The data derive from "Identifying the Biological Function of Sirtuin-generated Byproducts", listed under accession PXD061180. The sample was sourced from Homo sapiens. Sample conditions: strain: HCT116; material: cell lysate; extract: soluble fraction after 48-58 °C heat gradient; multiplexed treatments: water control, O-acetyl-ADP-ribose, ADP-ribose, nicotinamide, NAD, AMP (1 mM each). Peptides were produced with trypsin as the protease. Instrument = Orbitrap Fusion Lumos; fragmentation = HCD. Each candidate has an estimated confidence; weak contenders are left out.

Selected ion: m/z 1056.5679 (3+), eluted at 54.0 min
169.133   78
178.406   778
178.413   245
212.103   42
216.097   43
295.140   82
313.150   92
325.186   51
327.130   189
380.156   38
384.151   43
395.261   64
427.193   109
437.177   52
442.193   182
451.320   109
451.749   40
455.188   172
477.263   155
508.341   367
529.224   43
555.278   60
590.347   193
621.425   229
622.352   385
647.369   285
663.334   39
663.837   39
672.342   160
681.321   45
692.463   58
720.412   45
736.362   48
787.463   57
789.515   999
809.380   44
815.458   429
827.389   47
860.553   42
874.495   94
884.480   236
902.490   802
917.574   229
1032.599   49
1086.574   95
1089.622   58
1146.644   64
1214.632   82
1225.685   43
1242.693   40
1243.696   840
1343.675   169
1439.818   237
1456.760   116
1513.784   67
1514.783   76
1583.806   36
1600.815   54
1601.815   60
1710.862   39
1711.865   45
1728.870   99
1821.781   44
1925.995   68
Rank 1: [+304.2071]-GDLGPASPSQELGSQPVPGGDGAPALGK[+304.2071]
Estimated confidence: confident
Other contenders: none close
Molecular formula: C125[13C]14H225N33[15N]4O46; Precursor mass error: +2.0 ppm; Backbone bonds with an ion: 23 of 27; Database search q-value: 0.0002; Protein match: Taperin (TPRN, Q4KMQ1); Protein's organism: Homo sapiens; Order not shown by the fragments: G1-D2, P5-A6, P8-S9, P16-V17
Identified fragments:
451.320: y1
508.341: y2
621.425: y3
692.463: y4
789.515: y5
395.261: y5++
860.553: y6
917.574: y7
1032.599: y8
1089.622: y9
1146.644: y10
1243.696: y11
622.352: y11++
1439.818: y13
720.412: y13++
477.263: b2
590.347: b3
647.369: b4
815.458: b6
902.490: b7
1086.574: b9
1214.632: b10
1343.675: b11
1456.760: b12
1513.784: b13
1600.815: b14
1728.870: b15
1225.685: y11-H2O
884.480: b7-H2O
1710.862: b15-H2O
787.463: a6
874.495: a7
212.103: internal PGG
216.097: internal SQ
295.140: internal PSQ-H2O
313.150: internal PSQ
325.186: internal QPV
327.130: internal PGGD
384.151: internal PGGDG
442.193: internal PSQE
455.188: internal PGGDGA
555.278: internal PSQEL
1514.783: b13 iso1
1601.815: b14 iso1
1711.865: b15-H2O iso1